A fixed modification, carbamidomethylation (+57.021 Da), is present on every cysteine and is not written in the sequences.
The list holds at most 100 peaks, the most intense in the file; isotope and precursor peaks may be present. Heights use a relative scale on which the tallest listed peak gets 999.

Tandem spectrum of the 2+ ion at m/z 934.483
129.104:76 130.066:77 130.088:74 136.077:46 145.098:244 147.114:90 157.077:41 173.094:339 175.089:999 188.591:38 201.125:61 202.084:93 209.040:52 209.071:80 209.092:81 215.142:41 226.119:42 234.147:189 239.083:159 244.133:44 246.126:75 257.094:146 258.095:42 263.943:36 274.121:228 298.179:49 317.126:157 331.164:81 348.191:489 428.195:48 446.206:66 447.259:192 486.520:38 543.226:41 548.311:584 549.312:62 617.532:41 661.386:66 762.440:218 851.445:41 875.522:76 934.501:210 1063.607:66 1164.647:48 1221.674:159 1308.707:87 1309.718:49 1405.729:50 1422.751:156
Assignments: y1-H2O (129.104), y1-NH3 (130.088), a2 (145.098), y1 (147.114), b2 (173.094), int TV (201.125), int NS (202.084), int TL (215.142), b3-H2O (226.119), y2 (234.147), b3 (244.133), int AW[Oxidation]-CO (246.126), int AW[Oxidation] (274.121), int W[Oxidation]N (317.126), y3-NH3 (331.164), y3 (348.191), b4-H2O (428.195), b4 (446.206), y4 (447.259), b5-NH3 (543.226), y5 (548.311), y5 isotope (549.312), y6 (661.386), y7 (762.440), y8 (875.522), y10 (1063.607), y11 (1164.647), y12 (1221.674), y13 (1308.707), y13 isotope (1309.718), y14-NH3 (1405.729), y14 (1422.751)
Ranked matches: {"TAAW[Oxidation]NSGTSTLTITVNSK": "99%"}
Modified residues: oxidation on W4 | Monoisotopic mass: 1866.9323 Da | Intensity explained: 66%

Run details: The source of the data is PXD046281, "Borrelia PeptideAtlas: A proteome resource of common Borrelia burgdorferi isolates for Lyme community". Sample: Borreliella burgdorferi. Sample details: strain: B31; time: stationary phase; method: Q Exactive.